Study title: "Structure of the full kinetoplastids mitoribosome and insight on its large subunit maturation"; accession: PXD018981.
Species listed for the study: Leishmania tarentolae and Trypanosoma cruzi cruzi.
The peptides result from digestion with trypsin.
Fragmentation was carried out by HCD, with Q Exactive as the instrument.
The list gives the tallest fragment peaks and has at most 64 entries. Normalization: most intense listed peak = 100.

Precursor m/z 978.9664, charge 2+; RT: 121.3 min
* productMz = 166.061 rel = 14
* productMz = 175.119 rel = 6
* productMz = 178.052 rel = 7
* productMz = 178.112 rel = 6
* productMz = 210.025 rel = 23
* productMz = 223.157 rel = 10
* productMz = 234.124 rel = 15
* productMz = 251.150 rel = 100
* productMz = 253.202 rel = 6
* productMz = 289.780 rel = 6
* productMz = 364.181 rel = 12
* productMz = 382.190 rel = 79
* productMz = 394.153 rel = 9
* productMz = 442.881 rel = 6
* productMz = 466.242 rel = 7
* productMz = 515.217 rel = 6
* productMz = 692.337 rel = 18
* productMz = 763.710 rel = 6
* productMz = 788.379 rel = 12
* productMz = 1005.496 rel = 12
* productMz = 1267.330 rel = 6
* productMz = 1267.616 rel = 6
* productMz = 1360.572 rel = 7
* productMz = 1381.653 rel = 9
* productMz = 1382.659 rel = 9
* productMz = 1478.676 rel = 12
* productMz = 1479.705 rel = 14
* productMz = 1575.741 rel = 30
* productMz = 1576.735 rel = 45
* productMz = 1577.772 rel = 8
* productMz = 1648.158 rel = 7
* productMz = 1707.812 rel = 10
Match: LHMPPGGFDEALPESFGR [confident]
Modifications: none
Molecular formula: C88H129N23O26S
Theoretical neutral mass: 1955.9200 Da
Mass error: -0.9 ppm
Share of listed intensity explained: 69%
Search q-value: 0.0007
Source protein: Uncharacterized protein (LtaPh_1912651, A0A640KEC3)
Organism: Leishmania tarentolae
Neutral mass: 1955.918 Da
Annotation:
* productMz = 166.061 rel = 14 ann = ?
* productMz = 175.119 rel = 6 ann = y1
* productMz = 178.052 rel = 7 ann = ?
* productMz = 178.112 rel = 6 ann = ?
* productMz = 210.025 rel = 23 ann = ?
* productMz = 223.157 rel = 10 ann = a2
* productMz = 234.124 rel = 15 ann = ?
* productMz = 251.150 rel = 100 ann = b2
* productMz = 253.202 rel = 6 ann = ?
* productMz = 289.780 rel = 6 ann = ?
* productMz = 364.181 rel = 12 ann = b3-18
* productMz = 382.190 rel = 79 ann = b3
* productMz = 394.153 rel = 9 ann = ?
* productMz = 442.881 rel = 6 ann = ?
* productMz = 466.242 rel = 7 ann = y4
* productMz = 515.217 rel = 6 ann = ?
* productMz = 692.337 rel = 18 ann = y6
* productMz = 763.710 rel = 6 ann = ?
* productMz = 788.379 rel = 12 ann = y15(2+)
* productMz = 1005.496 rel = 12 ann = y9
* productMz = 1267.330 rel = 6 ann = ?
* productMz = 1267.616 rel = 6 ann = ?
* productMz = 1360.572 rel = 7 ann = ?
* productMz = 1381.653 rel = 9 ann = y13
* productMz = 1382.659 rel = 9 ann = y13 M+1
* productMz = 1478.676 rel = 12 ann = y14
* productMz = 1479.705 rel = 14 ann = ?
* productMz = 1575.741 rel = 30 ann = y15
* productMz = 1576.735 rel = 45 ann = y15 M+1
* productMz = 1577.772 rel = 8 ann = ?
* productMz = 1648.158 rel = 7 ann = ?
* productMz = 1707.812 rel = 10 ann = ?